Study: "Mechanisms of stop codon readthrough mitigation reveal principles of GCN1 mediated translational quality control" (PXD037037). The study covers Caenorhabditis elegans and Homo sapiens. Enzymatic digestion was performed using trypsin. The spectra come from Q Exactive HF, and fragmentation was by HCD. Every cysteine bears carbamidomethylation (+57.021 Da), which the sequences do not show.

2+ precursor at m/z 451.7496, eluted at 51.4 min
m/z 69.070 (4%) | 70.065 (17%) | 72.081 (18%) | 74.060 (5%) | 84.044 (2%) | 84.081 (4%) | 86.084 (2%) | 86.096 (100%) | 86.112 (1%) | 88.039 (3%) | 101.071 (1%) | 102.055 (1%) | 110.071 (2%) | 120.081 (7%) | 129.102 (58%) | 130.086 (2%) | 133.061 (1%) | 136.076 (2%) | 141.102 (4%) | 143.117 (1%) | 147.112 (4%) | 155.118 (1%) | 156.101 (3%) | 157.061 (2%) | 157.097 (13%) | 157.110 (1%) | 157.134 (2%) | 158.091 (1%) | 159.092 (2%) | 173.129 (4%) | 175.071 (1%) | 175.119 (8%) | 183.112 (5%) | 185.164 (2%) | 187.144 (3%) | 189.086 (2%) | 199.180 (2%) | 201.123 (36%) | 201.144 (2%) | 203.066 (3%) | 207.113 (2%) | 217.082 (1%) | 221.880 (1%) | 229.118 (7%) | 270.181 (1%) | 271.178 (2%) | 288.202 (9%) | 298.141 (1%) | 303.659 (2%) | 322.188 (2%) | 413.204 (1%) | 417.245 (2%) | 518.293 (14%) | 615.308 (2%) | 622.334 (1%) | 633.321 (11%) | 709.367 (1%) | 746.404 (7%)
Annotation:
72.081	V immonium
74.060	T immonium
84.044	E-H2O immonium
86.096	L/I immonium
88.039	D immonium
102.055	E immonium
129.102	a2
157.097	b2
158.091	y1-NH3
175.119	y1
189.086	DT-CO internal
201.123	LD-CO internal
217.082	DT internal
229.118	LD internal
270.181	b3
271.178	y2-NH3
288.202	y2
417.245	y3
518.293	y4
633.321	y5
746.404	y6
Match: GVLDTELR (0.99)
Mods: none; Molecular formula: C38H67N11O14; Mass error: -2.5 ppm; Share of listed intensity explained: 75%; Cleavages seen: 6 of 7; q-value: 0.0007; Source protein: Protein SON (SON, P18583); Position in protein: 71-78; Protein's organism: Homo sapiens; Observed mass: 901.485 Da